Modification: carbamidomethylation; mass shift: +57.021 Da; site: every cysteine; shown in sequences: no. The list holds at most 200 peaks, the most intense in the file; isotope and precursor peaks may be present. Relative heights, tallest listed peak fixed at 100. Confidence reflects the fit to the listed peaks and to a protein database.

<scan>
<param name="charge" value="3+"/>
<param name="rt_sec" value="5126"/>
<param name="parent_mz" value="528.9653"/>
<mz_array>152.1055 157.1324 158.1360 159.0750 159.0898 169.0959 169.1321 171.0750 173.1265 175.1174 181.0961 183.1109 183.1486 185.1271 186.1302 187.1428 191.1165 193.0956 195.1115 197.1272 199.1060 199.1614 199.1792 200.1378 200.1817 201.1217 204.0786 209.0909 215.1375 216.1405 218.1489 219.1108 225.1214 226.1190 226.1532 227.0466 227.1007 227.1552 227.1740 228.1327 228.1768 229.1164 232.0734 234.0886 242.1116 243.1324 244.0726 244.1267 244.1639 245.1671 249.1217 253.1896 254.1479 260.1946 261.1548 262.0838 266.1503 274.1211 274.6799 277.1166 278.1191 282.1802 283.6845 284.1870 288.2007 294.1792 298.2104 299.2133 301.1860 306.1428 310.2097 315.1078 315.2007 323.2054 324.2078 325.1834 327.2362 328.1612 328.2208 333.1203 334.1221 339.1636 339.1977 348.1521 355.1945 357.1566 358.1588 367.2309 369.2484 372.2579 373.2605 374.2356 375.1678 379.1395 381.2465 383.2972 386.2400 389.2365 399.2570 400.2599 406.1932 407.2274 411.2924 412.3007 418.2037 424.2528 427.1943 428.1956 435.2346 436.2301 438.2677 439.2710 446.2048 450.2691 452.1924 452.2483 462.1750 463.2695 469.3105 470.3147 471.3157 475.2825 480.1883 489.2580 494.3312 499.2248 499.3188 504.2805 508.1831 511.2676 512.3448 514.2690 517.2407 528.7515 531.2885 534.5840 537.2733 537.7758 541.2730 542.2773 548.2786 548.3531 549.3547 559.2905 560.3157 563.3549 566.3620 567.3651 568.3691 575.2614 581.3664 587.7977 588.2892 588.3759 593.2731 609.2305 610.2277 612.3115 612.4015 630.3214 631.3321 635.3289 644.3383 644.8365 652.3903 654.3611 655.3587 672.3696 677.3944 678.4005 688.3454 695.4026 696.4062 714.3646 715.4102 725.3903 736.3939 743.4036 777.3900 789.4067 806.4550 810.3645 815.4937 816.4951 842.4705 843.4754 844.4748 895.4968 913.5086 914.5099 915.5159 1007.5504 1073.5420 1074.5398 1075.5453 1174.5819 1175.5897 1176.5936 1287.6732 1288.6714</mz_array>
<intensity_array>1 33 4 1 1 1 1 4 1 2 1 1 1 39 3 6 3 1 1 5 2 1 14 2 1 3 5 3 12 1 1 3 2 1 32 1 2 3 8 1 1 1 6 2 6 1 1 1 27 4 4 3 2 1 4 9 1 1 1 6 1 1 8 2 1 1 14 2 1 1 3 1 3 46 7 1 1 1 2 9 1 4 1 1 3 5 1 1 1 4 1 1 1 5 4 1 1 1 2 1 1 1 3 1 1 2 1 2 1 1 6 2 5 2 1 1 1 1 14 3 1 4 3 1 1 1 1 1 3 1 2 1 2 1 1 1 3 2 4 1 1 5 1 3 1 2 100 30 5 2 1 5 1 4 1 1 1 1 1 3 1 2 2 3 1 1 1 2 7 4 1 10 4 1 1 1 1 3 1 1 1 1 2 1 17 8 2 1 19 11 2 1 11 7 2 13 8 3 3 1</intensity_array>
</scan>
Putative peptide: IAILTCPFEAPKPK
Est. probability: 0.99
Molecular formula: C74H121N17O19S
Calculated monoisotopic mass: 1583.8745 Da
Matched intensity: 43%
Cleavages seen: 9 of 13
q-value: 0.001
Measured neutral mass: 1583.874 Da
Residues whose order the peaks leave open: P7-A10, P13-K14
Peak labels: 323.2054 is PKP internal; 185.1271 is b2; 157.1324 is a2; 226.1532 is y2-H2O; 244.1639 is y2; 913.5086 is y8; 298.2104 is b3; 469.3105 is y4; 1174.5819 is y10; 914.5099 is y8 13C; 1073.5420 is y9; 1175.5897 is y10 13C; 324.2078 is PKP internal 13C; 1074.5398 is y9 13C; 587.7977 is y10^2; 357.1566 is LTC-H2O internal; 372.2579 is y3; 245.1671 is y2 13C; 158.1360 is a2 13C; 186.1302 is b2 13C; 470.3147 is y4 13C; 1176.5936 is y10 13C2; 1287.6732 is y11; 537.2733 is y9^2; 227.1552 is y2-H2O 13C; 644.8365 is y11^2 13C; 310.2097 is ILT-H2O internal; 411.2924 is b4; 399.2570 is AILT internal; 915.5159 is y8 13C2; 299.2133 is b3 13C; 635.3289 is y11-H2O^2; 644.3383 is y11^2; 1075.5453 is y9 13C2; 328.2208 is ILT internal; 537.7758 is y9^2 13C; 672.3696 is b6; 512.3448 is b5; 1288.6714 is y11 13C; 383.2972 is a4; 654.3611 is b6-H2O; 348.1521 is FEA internal; 895.4968 is y8-H2O; 358.1588 is LTC-H2O internal 13C; 375.1678 is LTC internal; 736.3939 is y13^2; 471.3157 is y4 13C2; 373.2605 is y3 13C; 400.2599 is AILT internal 13C; 494.3312 is b5-H2O

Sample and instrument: The protein sample was treated with trypsin for digestion. Instrument | Q Exactive.